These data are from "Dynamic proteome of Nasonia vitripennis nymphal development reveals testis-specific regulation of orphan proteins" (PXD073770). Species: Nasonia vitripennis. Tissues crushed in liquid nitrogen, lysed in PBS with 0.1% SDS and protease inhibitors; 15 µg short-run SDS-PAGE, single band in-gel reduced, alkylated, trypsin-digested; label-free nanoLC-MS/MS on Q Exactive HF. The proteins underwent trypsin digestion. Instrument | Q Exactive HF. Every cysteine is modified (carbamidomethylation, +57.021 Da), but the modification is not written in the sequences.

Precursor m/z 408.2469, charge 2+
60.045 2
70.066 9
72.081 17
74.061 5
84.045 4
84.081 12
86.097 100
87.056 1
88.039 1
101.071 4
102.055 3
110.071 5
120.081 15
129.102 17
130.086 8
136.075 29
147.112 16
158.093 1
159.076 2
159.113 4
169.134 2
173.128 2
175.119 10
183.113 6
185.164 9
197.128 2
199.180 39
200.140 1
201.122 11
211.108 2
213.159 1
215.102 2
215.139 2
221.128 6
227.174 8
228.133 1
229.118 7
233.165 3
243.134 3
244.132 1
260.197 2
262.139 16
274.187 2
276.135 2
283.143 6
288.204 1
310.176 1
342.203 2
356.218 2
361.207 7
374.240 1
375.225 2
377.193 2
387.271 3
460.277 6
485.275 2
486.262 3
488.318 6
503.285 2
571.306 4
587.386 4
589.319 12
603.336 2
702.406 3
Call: LLEVVDK - 99%
Mods: none
Molecular formula: C37H66N8O12
Monoisotopic mass: 814.4800 Da
Precursor mass error: -0.9 ppm
Explained intensity: 65%
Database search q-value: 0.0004
Protein match: Achaete scute target 1 (A0A7M7QZ20)
Species: Nasonia vitripennis
Precursor neutral mass: 814.479 Da
Residues the ladder does not order: none
Peak annotations: 72.081 Imm-V, 84.045 Imm-E-H2O, 84.081 Imm-K-NH3, 86.097 Imm-L/I, 88.039 Imm-D, 102.055 Imm-E, 129.102 y1-H2O, 130.086 y1-NH3, 147.112 y1, 199.180 a2, 201.122 internal EV-CO, 211.108 internal EV-H2O, 215.102 internal VD, 215.139 internal LE-CO, 227.174 b2, 229.118 internal EV, 243.134 internal LE, 244.132 y2-H2O, 262.139 y2, 342.203 internal LEV, 356.218 b3, 361.207 y3, 460.277 y4, 571.306 y5-H2O, 589.319 y5, 702.406 y6